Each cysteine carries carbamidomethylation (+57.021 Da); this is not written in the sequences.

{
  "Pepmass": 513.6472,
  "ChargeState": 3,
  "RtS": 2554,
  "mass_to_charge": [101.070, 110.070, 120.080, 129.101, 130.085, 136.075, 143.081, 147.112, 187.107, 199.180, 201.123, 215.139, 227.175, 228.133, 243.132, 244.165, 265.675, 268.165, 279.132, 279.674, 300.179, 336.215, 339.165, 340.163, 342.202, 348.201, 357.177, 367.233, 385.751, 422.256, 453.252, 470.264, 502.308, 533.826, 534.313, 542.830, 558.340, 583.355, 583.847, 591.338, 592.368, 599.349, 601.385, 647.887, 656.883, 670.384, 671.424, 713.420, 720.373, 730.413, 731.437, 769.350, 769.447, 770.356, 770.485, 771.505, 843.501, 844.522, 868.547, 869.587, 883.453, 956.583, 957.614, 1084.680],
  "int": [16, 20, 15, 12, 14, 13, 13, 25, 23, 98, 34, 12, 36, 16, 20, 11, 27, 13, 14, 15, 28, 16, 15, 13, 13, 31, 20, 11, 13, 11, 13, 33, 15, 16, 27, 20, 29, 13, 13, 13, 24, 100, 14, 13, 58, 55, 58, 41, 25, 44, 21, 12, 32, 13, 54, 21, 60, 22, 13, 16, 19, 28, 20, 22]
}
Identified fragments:
ion	m/z
y1	147.11
y4	502.31
y5	601.39
y6	730.41
y7	843.50
y7²⁺	422.26
y8	956.58
y9²⁺	542.83
y10²⁺	592.37
y11²⁺	656.88
y12²⁺	713.42
b2	227.18
b5	583.36
y1-H2O	129.10
y1-NH3	130.09
y2-NH3	201.12
y9-H2O²⁺	533.83
y9-NH3²⁺	534.31
y10-NH3²⁺	583.85
y11-H2O²⁺	647.89
a2	199.18
int EVQ-H2O	339.17
int LEV	342.20
int EVQ	357.18
int LEVQ	470.26
imm. Q	101.07
Possible sequences:
- LLEVQILEVQRAK: 99%
Modified residues: none
Elemental formula: C69H123N19O20
Error: +0.4 ppm
Intensity explained: 45%
Taxon: Homo sapiens
Measured neutral mass: 1537.920 Da

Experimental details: The sample derives from Homo sapiens. Peptides were generated by digestion with trypsin. The spectra were recorded with HCD fragmentation.